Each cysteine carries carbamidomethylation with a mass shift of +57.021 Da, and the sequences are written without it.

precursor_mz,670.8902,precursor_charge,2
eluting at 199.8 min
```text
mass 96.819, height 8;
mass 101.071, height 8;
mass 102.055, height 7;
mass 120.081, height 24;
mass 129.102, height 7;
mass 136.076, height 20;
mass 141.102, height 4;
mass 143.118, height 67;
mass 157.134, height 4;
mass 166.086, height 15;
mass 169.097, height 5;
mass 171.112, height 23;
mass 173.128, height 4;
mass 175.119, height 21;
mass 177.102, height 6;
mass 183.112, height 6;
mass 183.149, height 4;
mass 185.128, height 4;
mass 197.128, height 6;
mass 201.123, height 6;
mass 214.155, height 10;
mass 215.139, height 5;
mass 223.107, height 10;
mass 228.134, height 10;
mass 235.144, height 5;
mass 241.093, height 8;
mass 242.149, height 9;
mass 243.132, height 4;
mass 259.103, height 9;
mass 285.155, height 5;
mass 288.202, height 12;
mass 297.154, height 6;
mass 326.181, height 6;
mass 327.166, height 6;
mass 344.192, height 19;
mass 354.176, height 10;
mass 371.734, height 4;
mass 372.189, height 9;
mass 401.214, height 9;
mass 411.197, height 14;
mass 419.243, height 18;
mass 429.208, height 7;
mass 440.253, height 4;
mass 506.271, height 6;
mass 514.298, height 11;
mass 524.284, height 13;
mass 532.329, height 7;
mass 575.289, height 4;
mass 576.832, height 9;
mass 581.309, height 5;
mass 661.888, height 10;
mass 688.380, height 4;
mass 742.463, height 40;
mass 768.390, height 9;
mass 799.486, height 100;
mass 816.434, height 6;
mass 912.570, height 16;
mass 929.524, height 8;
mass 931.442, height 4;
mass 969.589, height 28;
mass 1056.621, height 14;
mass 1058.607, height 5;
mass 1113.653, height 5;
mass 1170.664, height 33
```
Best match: GIGGSGLGPLLMIR (very strong, 99%)
Modifications: none
Precursor mass error: +0.9 ppm
Intensity explained: 65%
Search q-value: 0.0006
Cleavage: one end was not made by the enzyme
Ion assignments:
  143.118 a2
  171.112 b2
  175.119 y1
  228.134 b3
  259.103 internal GGSG
  285.155 b4
  288.202 y2
  344.192 a5
  354.176 b5-H2O
  372.189 b5
  401.214 a6
  411.197 b6-H2O
  419.243 y3
  429.208 b6
  524.284 b7-H2O
  532.329 y4
  576.832 y12-H2O^2
  581.309 b8-H2O
  661.888 precursor-H2O^2
  742.463 y6
  799.486 y7
  912.570 y8
  969.589 y9
  1056.621 y10
  1170.664 y12

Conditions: Protein cleavage by trypsin. Fragment spectra were generated by HCD and measured on Q Exactive.